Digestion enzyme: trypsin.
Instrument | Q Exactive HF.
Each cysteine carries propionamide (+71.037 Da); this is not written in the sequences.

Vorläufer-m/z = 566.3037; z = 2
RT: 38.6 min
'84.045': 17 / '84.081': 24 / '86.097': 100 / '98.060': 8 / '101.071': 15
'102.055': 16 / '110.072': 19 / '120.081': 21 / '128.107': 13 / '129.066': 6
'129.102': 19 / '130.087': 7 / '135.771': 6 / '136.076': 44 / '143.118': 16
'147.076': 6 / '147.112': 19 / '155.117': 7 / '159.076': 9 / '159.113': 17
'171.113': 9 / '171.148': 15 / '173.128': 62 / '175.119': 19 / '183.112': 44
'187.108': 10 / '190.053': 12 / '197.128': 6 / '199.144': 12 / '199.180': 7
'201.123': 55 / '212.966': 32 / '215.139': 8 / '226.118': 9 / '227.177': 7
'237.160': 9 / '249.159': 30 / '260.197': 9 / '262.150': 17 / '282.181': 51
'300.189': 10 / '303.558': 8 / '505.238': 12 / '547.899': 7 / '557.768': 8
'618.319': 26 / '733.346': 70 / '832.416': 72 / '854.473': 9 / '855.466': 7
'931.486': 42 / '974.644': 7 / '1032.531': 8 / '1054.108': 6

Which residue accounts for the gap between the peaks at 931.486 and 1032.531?
A difference of 101.045 is observed; it matches threonine (T), residue mass 101.048.

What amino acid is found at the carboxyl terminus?
Arginine, symbol R.

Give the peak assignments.
* 175.12 = y1
* 262.15 = y2
* 505.24 = y4
* 618.32 = y5
* 733.35 = y6
* 832.42 = y7
* 931.49 = y8
* 1032.53 = y9
* 201.12 = b2
* 300.19 = b3
* 183.11 = b2-H2O
* 282.18 = b3-H2O
* 173.13 = a2
* 171.15 = int VV-CO
* 199.14 = int VV
* 84.05 = immonium E-H2O
* 86.10 = immonium L/I
* 102.06 = immonium E

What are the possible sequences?
VTVVDINESR (secure)